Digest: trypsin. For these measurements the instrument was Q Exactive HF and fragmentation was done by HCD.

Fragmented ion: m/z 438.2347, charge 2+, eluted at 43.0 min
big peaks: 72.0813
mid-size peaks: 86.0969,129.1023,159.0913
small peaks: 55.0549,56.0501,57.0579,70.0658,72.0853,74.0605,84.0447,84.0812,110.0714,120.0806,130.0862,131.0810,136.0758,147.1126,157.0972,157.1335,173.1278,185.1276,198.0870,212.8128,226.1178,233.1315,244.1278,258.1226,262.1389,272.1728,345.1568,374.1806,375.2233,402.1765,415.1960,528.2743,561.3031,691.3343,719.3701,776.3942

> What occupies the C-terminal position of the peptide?
Lysine (K)

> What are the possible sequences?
{"VGSAWIDK": "99%"}

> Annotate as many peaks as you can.
- Imm-V, 72.0813
- Imm-L/I, 86.0969
- a(2), 129.1023
- Imm-W, 159.0913
- b(2), 157.0972
- y(2), 262.1389
- Imm-K-NH3, 84.0812
- y(3), 375.2233
- y(1), 147.1126
- y(7), 776.3942
- GSAW internal, 402.1765
- y(1)-NH3, 130.0862
- y(4), 561.3031
- SAW internal, 345.1568
- WID internal, 415.1960
- AW internal, 258.1226
- b(3)-H2O, 226.1178
- b(3), 244.1278
- y(6), 719.3701